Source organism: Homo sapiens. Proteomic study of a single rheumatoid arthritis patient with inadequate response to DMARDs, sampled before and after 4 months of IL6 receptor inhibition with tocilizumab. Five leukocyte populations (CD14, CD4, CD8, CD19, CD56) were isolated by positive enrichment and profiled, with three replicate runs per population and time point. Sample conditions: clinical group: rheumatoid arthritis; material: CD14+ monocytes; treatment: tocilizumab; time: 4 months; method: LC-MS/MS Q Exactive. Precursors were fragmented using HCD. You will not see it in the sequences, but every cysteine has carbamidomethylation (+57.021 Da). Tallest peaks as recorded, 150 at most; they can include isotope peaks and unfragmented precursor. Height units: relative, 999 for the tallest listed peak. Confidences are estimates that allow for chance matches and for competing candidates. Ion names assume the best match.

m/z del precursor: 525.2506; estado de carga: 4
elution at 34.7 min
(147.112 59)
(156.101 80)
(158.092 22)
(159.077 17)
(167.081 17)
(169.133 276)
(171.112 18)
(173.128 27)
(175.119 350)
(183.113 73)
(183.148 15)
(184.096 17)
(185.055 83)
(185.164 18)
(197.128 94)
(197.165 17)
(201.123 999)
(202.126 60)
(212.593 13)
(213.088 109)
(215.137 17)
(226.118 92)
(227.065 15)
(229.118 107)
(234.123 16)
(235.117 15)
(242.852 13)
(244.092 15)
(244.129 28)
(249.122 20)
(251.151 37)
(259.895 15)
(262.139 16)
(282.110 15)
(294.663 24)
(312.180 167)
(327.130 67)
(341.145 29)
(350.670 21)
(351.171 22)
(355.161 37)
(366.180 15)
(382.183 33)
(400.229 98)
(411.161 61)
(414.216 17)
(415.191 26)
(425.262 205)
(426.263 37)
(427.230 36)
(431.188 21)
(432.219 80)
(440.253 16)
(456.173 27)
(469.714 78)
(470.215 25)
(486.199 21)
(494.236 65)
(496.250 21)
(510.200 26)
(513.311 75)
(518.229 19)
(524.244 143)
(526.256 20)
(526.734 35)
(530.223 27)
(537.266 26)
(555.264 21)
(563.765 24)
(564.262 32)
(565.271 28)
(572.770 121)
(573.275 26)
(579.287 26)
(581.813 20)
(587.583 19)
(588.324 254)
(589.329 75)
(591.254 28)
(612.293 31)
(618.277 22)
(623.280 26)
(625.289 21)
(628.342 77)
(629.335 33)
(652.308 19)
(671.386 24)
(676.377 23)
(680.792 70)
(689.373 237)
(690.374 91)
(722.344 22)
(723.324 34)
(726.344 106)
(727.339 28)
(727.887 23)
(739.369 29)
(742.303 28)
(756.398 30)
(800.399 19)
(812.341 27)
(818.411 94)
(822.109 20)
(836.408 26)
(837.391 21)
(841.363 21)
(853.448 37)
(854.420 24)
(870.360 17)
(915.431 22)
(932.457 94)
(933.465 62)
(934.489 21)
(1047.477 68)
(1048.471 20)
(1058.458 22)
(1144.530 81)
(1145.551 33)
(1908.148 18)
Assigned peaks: 158.092 (y1-17), 169.133 (int(PV-28)), 175.119 (y1), 197.128 (int(PV)), 201.123 (a2), 202.126 (a2 13C), 213.088 (int(PD)), 229.118 (b2), 244.092 (int(NE)), 244.129 (int(DK)), 251.151 (int(LH)), 294.663 (y4(2+)), 312.180 (y2), 327.130 (int(NPD)), 382.183 (y9(3+)), 414.216 (int(YLH)), 415.191 (int(KDGN)), 425.262 (y3), 426.263 (y3 13C), 440.253 (int(PVDK)), 456.173 (int(PDNE)), 563.765 (y9-18(2+)), 564.262 (y9-17(2+)), 572.770 (y9(2+)), 573.275 (y9(2+) 13C), 588.324 (y4), 589.329 (y4 13C), 612.293 (int(PVDKDG)), 689.373 (y5), 690.374 (y5 13C), 800.399 (y6-18), 818.411 (y6), 837.391 (y14(2+)), 915.431 (y7-17), 932.457 (y7), 933.465 (y7 13C), 1047.477 (y8), 1048.471 (y8 13C), 1144.530 (y9)
Top hit: DLPVDKDGNPDNETYLHR [99%]
Theoretical neutral mass: 2096.9763 Da
Explained intensity: 60%
Backbone bonds with an ion: 11 of 17
Measured neutral mass: 2096.973 Da
Order taken from the database: D1-L2, P3-V4, D5-N9